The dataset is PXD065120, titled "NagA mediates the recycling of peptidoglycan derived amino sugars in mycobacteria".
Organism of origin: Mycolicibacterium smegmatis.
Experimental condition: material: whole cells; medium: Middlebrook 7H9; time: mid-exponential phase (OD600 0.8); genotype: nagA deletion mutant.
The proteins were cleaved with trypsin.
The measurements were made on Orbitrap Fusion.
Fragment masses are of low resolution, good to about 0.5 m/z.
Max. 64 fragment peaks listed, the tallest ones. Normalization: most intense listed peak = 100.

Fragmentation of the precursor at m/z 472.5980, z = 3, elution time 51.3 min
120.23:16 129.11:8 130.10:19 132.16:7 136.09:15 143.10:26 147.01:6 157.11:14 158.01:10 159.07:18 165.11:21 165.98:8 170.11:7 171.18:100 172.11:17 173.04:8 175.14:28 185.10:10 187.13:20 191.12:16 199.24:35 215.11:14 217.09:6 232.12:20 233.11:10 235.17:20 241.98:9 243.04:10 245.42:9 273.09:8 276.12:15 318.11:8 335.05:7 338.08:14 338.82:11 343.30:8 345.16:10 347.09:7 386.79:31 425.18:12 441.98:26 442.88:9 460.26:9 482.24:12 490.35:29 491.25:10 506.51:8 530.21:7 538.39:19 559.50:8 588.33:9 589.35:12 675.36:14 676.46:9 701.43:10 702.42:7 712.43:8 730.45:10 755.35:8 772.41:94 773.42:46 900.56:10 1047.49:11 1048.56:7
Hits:
1. VVVAFQPHLYSR, high
PTMs: none
Error: +0.0 ppm
Cleavages seen: 8 of 11
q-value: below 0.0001
Taxon: Mycolicibacterium smegmatis
Measured neutral mass: 1414.772 Da
Residues whose order the peaks leave open: V3-A4, Y10-S11
Fragment matches: {"171.18": "a2", "772.41": "y6", "773.42": "y6 13C", "199.24": "b2", "386.79": "y6^2+", "175.14": "y1", "538.39": "y4", "120.23": "imm F", "136.09": "imm Y", "675.36": "y5", "157.11": "y1-H2O", "425.18": "y3", "1047.49": "y8", "900.56": "y7", "755.35": "y6-NH3", "1048.56": "y8 13C"}